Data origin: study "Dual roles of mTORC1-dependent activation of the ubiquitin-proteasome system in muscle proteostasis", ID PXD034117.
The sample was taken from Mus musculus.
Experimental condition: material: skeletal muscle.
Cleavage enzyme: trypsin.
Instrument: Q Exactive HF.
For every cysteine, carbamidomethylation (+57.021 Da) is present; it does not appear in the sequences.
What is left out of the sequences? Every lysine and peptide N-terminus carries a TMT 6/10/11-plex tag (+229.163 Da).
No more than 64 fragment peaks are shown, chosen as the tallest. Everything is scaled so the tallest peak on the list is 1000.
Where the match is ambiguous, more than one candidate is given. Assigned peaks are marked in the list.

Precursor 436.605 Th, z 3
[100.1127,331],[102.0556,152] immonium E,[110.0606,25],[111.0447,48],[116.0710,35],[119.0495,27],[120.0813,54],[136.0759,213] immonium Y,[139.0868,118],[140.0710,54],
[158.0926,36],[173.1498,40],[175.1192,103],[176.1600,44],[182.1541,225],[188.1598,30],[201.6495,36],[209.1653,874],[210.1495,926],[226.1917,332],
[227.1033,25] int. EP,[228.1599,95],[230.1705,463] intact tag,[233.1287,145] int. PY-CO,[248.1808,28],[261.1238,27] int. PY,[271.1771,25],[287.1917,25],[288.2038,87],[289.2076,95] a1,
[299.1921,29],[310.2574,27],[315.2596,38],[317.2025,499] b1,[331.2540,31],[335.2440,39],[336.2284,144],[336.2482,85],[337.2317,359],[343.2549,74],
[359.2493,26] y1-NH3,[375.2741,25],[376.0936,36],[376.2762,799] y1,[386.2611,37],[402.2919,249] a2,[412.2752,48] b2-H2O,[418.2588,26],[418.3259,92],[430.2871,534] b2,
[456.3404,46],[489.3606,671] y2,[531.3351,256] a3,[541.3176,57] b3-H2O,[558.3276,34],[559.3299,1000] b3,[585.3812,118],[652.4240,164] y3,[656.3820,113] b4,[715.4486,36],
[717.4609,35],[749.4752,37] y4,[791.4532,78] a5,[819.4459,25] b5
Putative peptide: SIEPYLK (99%)
Theoretical neutral mass: 1306.7902 Da
Cleavages seen: 6 of 6
Source protein: Succinate dehydrogenase [ubiquinone] iron-sulfur subunit, mitochondrial (Sdhb, Q9CQA3)
Organism: Mus musculus
Observed mass: 1306.793 Da
Order not shown by the fragments: none